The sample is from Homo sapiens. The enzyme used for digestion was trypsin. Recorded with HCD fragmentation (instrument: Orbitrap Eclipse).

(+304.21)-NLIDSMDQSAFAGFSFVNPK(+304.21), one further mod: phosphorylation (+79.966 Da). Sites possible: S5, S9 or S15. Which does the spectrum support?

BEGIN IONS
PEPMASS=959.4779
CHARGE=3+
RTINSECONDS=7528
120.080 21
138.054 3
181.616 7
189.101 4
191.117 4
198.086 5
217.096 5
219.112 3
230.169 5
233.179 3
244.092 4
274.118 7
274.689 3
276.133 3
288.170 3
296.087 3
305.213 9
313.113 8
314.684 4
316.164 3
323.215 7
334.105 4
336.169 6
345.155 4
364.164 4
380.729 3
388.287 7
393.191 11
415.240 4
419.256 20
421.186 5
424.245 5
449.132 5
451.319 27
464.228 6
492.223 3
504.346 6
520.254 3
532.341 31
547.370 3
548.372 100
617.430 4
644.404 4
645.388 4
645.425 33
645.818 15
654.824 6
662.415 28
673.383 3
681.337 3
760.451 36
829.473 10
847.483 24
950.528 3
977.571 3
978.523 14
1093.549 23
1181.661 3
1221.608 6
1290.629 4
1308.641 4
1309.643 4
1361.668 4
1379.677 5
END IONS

The position is S15, as in (+304.21)-NLIDSMDQSAFAGFS(+79.97)FVNPK(+304.21). Fits S15, not S9: b9 at 1308.641 and b10 at 1379.677. Modification at S15 explains b5 at 847.483, b6 at 978.523 and b7 at 1093.549; modification at S5 does not.

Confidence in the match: high, 99%
Labelled peaks: imm. F at 120.08; int AF-CO at 191.12; int AF at 219.11; int DQ at 244.09; y2++ at 274.69; int FAG at 276.13; intact tag at 305.21; int DSM at 334.11; b1 at 419.26; int DSMD at 449.13; y1 at 451.32; a2 at 504.35; b2 at 532.34; y2 at 548.37; a3 at 617.43; y3-H2O at 644.40; y3-NH3 at 645.39; b3 at 645.43; y3 at 662.42; b4 at 760.45; b5-H2O at 829.47; b5 at 847.48; a6 at 950.53; y6-H3PO4 at 977.57; b6 at 978.52; b7 at 1093.55; y8-H3PO4 at 1181.66; b8 at 1221.61; b9-H2O at 1290.63; b9 at 1308.64; b9 isotope at 1309.64; b10-H2O at 1361.67; b10 at 1379.68